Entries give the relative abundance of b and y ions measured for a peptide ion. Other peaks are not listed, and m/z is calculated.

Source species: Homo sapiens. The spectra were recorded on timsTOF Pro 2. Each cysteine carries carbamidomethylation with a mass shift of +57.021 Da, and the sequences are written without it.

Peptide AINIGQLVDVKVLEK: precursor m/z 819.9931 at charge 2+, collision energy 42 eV
276.16,0.15 <y2>
299.17,0.79 <b3>
389.24,0.57 <y3>
412.26,0.80 <b4>
488.31,0.63 <y4>
597.34,0.28 <b6>
616.40,0.12 <y5>
710.42,0.27 <b7>
715.47,0.14 <y6>
830.50,0.27 <y7>
924.51,0.43 <b9>
929.57,0.30 <y8>
1042.65,1.00 <y9>
1170.71,0.67 <y10>
1227.73,0.70 <y11>
1250.75,0.15 <b12>
1340.81,0.43 <y12>
1454.86,0.12 <y13>

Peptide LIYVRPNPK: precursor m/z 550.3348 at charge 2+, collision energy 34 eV
455.26,0.11 <y4>
611.36,0.21 <y5>
645.41,0.09 <b5>
710.43,0.61 <y6>
856.50,0.09 <b7>
873.49,1.00 <y7>
986.58,0.51 <y8>

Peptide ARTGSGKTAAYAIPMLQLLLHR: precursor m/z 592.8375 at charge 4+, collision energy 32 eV
532.78,0.28 <b11^2>
538.35,0.61 <y4>
560.84,0.33 <y9^2>
568.30,0.33 <b12^2>
624.84,0.36 <b13^2>
658.36,1.00 <b7>
734.43,0.37 <y12^2>
738.89,0.64 <b15^2>
779.49,0.35 <y6>
1120.67,0.61 <y9>
1304.79,0.69 <y11>

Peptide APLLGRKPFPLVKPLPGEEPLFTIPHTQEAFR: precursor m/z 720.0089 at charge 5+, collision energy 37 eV
282.18,0.81 <b3>
393.22,0.59 <y3>
395.27,0.26 <b4>
444.72,0.33 <y7^2>
490.81,0.12 <b9^2>
493.25,0.36 <y8^2>
522.27,0.76 <y4>
549.79,0.88 <y9^2>
595.87,0.40 <b11^2>
600.31,0.51 <y10^2>
645.41,0.47 <b12^2>
650.33,0.36 <y5>
673.85,0.27 <y11^2>
709.46,0.59 <b13^2>
736.48,0.11 <b7>
751.37,0.12 <y6>
757.98,0.75 <b14^2>
888.43,0.32 <y7>
891.56,0.11 <b17^2>
980.60,0.27 <b9>
984.99,0.74 <y17^2>
985.48,1.00 <y8>
1020.60,0.74 <b19^2>
1090.06,0.26 <y19^2>
1098.57,0.45 <y9>
1125.67,0.39 <b21^2>
1199.62,0.52 <y10>
1289.81,0.16 <b12>
1346.69,0.42 <y11>
1417.90,0.11 <b13>

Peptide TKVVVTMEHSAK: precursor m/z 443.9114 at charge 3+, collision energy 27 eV
218.15,0.36 <y2>
230.15,0.51 <b2>
305.18,0.53 <y3>
329.22,0.20 <b3>
351.67,0.27 <y6^2>
402.19,0.42 <y7^2>
428.29,0.81 <b4>
442.24,0.58 <y4>
501.26,0.61 <y9^2>
513.28,0.21 <b9^2>
527.36,0.41 <b5>
571.28,0.32 <y5>
628.40,0.24 <b6>
702.32,0.41 <y6>
803.37,1.00 <y7>
902.44,0.31 <y8>
1001.51,0.17 <y9>

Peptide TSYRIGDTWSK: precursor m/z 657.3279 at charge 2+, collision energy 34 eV
234.14,0.34 <y2>
508.25,0.96 <b4>
521.27,0.49 <y4>
621.34,0.39 <b5>
636.30,0.40 <y5>
678.36,0.86 <b6>
693.32,0.53 <y6>
793.38,1.00 <b7>
806.40,0.66 <y7>
894.43,0.14 <b8>
1080.51,0.49 <b9>
1167.54,0.16 <b10>

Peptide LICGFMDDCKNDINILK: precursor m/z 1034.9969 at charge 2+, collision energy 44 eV
260.20,0.40 <y2>
487.32,1.00 <y4>
591.30,0.19 <b5>
600.41,0.90 <y5>
722.34,0.21 <b6>
952.39,0.19 <b8>
957.57,0.48 <y8>
1469.59,0.27 <b12>
1625.77,0.60 <y13>

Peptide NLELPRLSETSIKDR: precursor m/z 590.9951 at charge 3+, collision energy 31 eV
357.18,0.24 <b3>
418.24,0.37 <y3>
524.79,0.14 <y9^2>
531.32,0.23 <y4>
567.31,0.19 <b5>
618.36,0.28 <y5>
651.36,0.78 <y11^2>
707.90,0.36 <y12^2>
719.40,0.30 <y6>
772.43,1.00 <y13^2>
828.97,0.10 <y14^2>
935.48,0.10 <y8>
1048.56,0.07 <y9>
1052.57,0.16 <b9>
1153.62,0.06 <b10>

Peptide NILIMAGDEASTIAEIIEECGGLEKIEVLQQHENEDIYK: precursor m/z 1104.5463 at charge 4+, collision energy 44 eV
341.22,1.00 <b3>
423.26,0.34 <y3>
454.30,0.59 <b4>
585.34,0.30 <b5>
656.38,0.62 <b6>
667.33,0.52 <y5>
713.40,0.12 <b7>
758.38,0.70 <y12^2>
828.43,0.31 <b8>
910.42,0.38 <y7>
1201.59,0.29 <y20^2>
1266.11,0.44 <y21^2>
1330.63,0.52 <y22^2>
1387.17,0.12 <y23^2>
1543.75,0.31 <y26^2>
1650.82,0.67 <y28^2>
1694.33,0.70 <y29^2>

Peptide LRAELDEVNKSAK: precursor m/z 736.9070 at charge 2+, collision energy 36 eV
270.19,1.00 <b2>
547.32,0.47 <y5>
698.38,0.29 <b6>
827.43,0.27 <b7>
890.46,0.53 <y8>
926.49,0.47 <b8>
1040.54,0.22 <b9>
1168.63,0.29 <b10>
1203.62,0.51 <y11>
1255.66,0.49 <b11>
1326.70,0.91 <b12>

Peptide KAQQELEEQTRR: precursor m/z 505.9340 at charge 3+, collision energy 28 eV
280.67,0.99 <y4^2>
331.22,0.64 <y2>
345.19,0.63 <y5^2>
414.22,0.44 <b7^2>
432.27,0.25 <y3>
466.25,0.43 <y7^2>
530.77,0.11 <y8^2>
594.80,0.48 <y9^2>
658.83,0.85 <y10^2>
671.34,0.45 <b11^2>
694.35,1.00 <y11^2>
1185.57,0.11 <b10>
1188.60,0.23 <y9>

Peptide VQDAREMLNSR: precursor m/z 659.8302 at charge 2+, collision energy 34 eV
228.13,0.17 <b2>
376.19,0.35 <y3>
414.20,0.49 <b4>
489.28,0.32 <y4>
570.30,1.00 <b5>
620.32,0.14 <y5>
699.34,0.59 <b6>
749.36,0.17 <y6>
943.47,0.66 <b8>
1057.51,0.30 <b9>
1144.54,0.39 <b10>

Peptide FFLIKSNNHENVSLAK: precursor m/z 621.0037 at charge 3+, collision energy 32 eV
295.14,0.73 <b2>
418.27,0.14 <y4>
606.80,0.54 <y11^2>
615.82,0.31 <b10^2>
631.38,0.32 <y6>
670.85,0.52 <y12^2>
727.39,0.17 <y13^2>
760.42,0.17 <y7>
765.89,1.00 <b13^2>
783.93,0.14 <y14^2>
857.47,0.68 <y15^2>
1212.60,0.15 <y11>

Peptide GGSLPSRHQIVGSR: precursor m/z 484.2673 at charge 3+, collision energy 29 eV
202.08,0.21 <b3>
262.15,0.05 <y2>
319.17,0.09 <y3>
398.72,0.10 <y7^2>
418.24,0.23 <y4>
476.78,0.20 <y8^2>
520.29,0.04 <y9^2>
531.32,0.40 <y5>
568.82,1.00 <y10^2>
625.36,0.09 <y11^2>
655.35,0.08 <b7>
659.38,0.09 <y6>
668.88,0.04 <y12^2>
697.39,0.14 <y13^2>
792.41,0.15 <b8>
796.44,0.16 <y7>